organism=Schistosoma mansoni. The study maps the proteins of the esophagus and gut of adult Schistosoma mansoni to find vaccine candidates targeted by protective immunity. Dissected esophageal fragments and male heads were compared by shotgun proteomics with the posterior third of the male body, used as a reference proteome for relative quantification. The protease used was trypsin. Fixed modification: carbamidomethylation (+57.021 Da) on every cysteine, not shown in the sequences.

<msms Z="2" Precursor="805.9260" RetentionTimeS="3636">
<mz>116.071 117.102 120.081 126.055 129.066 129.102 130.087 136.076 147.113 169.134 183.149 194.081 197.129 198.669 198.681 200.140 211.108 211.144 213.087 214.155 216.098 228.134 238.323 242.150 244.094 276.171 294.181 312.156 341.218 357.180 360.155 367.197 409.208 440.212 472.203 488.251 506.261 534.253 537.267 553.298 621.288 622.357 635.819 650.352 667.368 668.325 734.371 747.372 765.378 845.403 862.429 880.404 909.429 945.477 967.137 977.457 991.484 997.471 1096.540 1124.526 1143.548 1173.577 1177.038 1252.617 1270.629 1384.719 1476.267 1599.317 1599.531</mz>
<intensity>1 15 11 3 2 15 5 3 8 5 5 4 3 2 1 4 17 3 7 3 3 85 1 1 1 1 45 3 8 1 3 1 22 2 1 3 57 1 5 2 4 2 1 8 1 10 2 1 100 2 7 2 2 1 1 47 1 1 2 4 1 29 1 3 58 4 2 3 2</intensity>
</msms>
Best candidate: VQLPPVDQLDPDFK
Match confidence: 99%
Close rivals: nothing close
Modifications: none
Elemental formula: C74H115N17O23
Calculated monoisotopic mass: 1609.8352 Da
Mass error: +1.4 ppm
Cleavages seen: 11 of 13
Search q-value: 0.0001
Protein match: NADH dehydrogenase [ubiquinone] 1 beta subcomplex subunit 11, mitochondrial (G4LZR0)
Protein's organism: Schistosoma mansoni
Measured neutral mass: 1609.837 Da
Order taken from the database: V1-Q2, P5-V6
Fragment ions: 120.081 Imm-F, 129.102 y1-H2O, 130.087 y1-NH3, 147.113 y1, 169.134 internal PV-CO, 183.149 internal LP-CO, 197.129 internal PV, 200.140 a2, 211.108 b2-NH3, 211.144 internal LP, 213.087 internal DP, 214.155 internal QL-CO, 216.098 internal DQ-CO, 228.134 b2, 242.150 internal QL, 244.094 internal DQ, 276.171 y2-H2O, 294.181 y2, 312.156 internal PVD, 341.218 b3, 360.155 internal PDF, 409.208 y3, 440.212 internal PVDQ, 472.203 internal DQLD, 488.251 y4-H2O, 506.261 y4, 537.267 internal PPVDQ, 553.298 internal PVDQL, 621.288 y5, 635.819 y11++, 650.352 internal PPVDQL, 668.325 internal PVDQLD, 734.371 y6, 845.403 y7-NH3, 862.429 y7, 977.457 y8, 1173.577 y10, 1252.617 y11-H2O, 1270.629 y11